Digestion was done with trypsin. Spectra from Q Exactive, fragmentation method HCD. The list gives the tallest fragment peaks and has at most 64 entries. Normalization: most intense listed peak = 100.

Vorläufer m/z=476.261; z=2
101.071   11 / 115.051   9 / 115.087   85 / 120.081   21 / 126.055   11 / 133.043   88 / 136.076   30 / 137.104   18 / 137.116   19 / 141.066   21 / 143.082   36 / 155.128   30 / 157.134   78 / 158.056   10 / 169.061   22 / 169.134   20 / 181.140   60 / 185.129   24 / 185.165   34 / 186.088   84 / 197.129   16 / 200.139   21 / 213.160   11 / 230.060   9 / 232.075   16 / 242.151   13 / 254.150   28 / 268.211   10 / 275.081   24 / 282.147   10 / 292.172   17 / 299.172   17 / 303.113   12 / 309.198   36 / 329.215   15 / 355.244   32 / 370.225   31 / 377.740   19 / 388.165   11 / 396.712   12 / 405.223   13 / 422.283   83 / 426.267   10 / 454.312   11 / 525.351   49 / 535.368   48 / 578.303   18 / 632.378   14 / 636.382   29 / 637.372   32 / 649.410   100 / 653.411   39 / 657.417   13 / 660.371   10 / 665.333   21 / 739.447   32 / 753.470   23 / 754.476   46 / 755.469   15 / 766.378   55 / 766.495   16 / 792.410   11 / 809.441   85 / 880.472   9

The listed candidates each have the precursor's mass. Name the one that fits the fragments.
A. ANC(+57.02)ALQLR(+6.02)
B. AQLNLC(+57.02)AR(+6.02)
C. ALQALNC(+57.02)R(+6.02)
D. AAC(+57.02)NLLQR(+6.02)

D.

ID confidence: high
Assignments:
- 101.071: imm(Q)
- 115.087: a2
- 133.043: imm(C(cam))
- 143.082: b2
- 181.140: y1
- 292.172: y2-NH3
- 303.113: b3
- 309.198: y2
- 388.165: C(+57.02)NL internal
- 396.712: y6-NH3++
- 405.223: y6++
- 422.283: y3
- 535.368: y4
- 632.378: y5-NH3
- 649.410: y5
- 792.410: y6-NH3
- 809.441: y6
- 880.472: y7